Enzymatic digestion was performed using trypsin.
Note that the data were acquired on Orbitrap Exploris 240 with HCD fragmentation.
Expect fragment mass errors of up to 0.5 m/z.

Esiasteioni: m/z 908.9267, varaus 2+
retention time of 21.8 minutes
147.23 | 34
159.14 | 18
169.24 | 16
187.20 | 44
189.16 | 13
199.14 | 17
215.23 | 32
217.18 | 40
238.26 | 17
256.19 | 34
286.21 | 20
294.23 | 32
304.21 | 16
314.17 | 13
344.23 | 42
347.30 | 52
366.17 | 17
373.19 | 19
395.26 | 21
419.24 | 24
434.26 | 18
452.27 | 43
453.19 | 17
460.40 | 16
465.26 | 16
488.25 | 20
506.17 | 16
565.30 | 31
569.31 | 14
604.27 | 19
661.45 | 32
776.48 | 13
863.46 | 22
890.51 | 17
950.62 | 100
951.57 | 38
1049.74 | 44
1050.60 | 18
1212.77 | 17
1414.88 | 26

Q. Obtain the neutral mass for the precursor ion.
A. 1815.839 Da, i.e. (m/z − 1.00728) × 2.

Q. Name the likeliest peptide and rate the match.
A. VSSESDYVSSDSNISIK (very high, 99%)

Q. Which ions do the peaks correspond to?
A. [(950.62, "y9"), (347.30, "y3"), (187.20, "b2"), (1049.74, "y10"), (951.57, "y9 iso1"), (256.19, "b3-H2O"), (147.23, "y1"), (661.45, "y6"), (1414.88, "y13"), (863.46, "y8"), (159.14, "a2"), (1050.60, "y10 iso1"), (1212.77, "y11"), (169.24, "b2-H2O"), (460.40, "y4"), (776.48, "y7")]

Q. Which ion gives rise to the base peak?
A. The signal at m/z 950.62 corresponds to y9, namely the last 9 residues (SSDSNISIK), charge 1+.